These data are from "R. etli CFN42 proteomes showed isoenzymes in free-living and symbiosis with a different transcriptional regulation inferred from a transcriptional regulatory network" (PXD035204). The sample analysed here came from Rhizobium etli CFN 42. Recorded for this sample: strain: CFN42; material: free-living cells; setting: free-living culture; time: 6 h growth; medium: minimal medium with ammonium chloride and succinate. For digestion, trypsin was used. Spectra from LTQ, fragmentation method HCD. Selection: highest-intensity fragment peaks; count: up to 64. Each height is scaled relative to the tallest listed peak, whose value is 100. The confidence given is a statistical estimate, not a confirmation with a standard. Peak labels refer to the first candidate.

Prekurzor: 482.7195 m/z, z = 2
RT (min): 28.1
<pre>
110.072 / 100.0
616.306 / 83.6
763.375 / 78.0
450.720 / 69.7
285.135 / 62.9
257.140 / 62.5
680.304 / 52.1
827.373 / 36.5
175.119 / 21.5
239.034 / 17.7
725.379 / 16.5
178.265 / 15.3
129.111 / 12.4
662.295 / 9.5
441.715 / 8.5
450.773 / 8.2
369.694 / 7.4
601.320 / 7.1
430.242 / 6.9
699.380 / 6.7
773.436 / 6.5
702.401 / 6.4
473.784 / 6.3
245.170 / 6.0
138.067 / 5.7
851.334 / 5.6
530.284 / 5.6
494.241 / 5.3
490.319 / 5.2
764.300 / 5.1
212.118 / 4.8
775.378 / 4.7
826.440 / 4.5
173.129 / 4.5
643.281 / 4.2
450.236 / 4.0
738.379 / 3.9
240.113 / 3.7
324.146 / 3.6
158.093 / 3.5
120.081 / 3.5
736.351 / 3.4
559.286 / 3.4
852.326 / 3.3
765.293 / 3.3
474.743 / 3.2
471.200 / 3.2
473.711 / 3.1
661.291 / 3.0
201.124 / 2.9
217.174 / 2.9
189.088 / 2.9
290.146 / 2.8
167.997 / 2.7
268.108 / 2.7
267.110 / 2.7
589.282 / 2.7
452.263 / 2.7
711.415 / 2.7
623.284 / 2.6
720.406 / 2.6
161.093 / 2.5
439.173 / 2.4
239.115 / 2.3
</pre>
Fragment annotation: 175.12 -> y1 +R; 494.24 -> y4 +TAM[Oxidation]; 623.28 -> y5 +E; 680.30 -> y6 +G; 827.37 -> y7 +F; 285.14 -> b2 +HF; 471.20 -> b4 +GE; 643.28 -> b6 +TA; 158.09 -> y1-NH3; 430.24 -> y4-CH4SO; 559.29 -> y5-CH4SO; 616.31 -> y6-CH4SO; 662.30 -> y6-H2O; 763.38 -> y7-CH4SO; 324.15 -> b3-H2O; 257.14 -> a2; 450.72 -> prec-CH4SO++; 473.71 -> prec-H2O++; 110.07 -> imm H; 120.08 -> imm F
Sequences that fit:
- HFGETAM[Oxidation]R, 99%
Modified residues: oxidation on M7
Matched intensity: 72%
Species: Rhizobium etli
Precursor neutral mass: 963.424 Da